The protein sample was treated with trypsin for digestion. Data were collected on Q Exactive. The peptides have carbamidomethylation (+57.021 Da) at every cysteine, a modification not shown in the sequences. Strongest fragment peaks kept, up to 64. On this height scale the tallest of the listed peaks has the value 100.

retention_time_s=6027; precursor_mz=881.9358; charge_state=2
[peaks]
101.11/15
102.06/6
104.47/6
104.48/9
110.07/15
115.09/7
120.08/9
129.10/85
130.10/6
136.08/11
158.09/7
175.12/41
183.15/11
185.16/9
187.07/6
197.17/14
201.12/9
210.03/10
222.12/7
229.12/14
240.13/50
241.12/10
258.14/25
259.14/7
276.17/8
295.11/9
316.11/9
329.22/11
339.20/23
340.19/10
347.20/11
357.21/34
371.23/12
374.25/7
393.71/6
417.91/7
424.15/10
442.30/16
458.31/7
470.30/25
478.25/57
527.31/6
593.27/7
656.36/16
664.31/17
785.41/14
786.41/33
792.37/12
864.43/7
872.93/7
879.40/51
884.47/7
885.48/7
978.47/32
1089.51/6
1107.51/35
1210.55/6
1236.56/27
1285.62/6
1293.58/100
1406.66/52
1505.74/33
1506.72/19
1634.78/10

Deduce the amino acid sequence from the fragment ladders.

The precursor's neutral mass is 1761.857 Da, given m/z 881.9358 and charge 2+.

y ions, from the C-terminus, starting at water plus a proton (19.018):
y1 175.12: +156.10 = R
y2 276.17: +101.05 = T
y3 347.20: +71.03 = A
y4 478.25: +131.05 = M
y5 593.27: +115.02 = D
y6 664.31: +71.04 = A
y7 792.37: +128.06 = Q
y8 879.40: +87.03 = S
y9 978.47: +99.07 = V
y10 1107.51: +129.04 = E
y11 1236.56: +129.05 = E
y12 1293.58: +57.02 = G
y13 1406.66: +113.08 = L/I
y14 1505.74: +99.08 = V
y15 1634.78: +129.04 = E
End of the y ladder to MH+: 128.08 = K

b series, N-terminal residue first, counted from a proton (1.007):
b2 258.14: +257.13 = a gap that could be A + W, or E + K, or R + T
b3 357.21: +99.07 = V
b4 470.30: +113.09 = L/I
b5 527.31: +57.01 = G
b6 656.36: +129.05 = E
b7 785.41: +129.05 = E
b8 884.47: +99.06 = V
b? 1285.62: +401.15 = a stretch that the mass alone does not identify

KEVLGEEVSQADMATR is the matched peptide, and its calculated mass is 1761.857 Da. Telling L from I takes more than these masses.

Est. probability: 99%
Annotation:
175.12: y1
276.17: y2
347.20: y3
478.25: y4
593.27: y5
664.31: y6
792.37: y7
879.40: y8
978.47: y9
1107.51: y10
1236.56: y11
1293.58: y12
1406.66: y13
1505.74: y14
1634.78: y15
258.14: b2
357.21: b3
470.30: b4
527.31: b5
656.36: b6
785.41: b7
884.47: b8
1285.62: b12
158.09: y1-NH3
259.14: y2-NH3
240.13: b2-H2O
241.12: b2-NH3
339.20: b3-H2O
340.19: b3-NH3
101.11: a1
329.22: a3
442.30: a4
872.93: parent-H2O++
187.07: int GE
201.12: int EV-CO
229.12: int EV
316.11: int GEE
102.06: immonium E
885.48: b8 isotope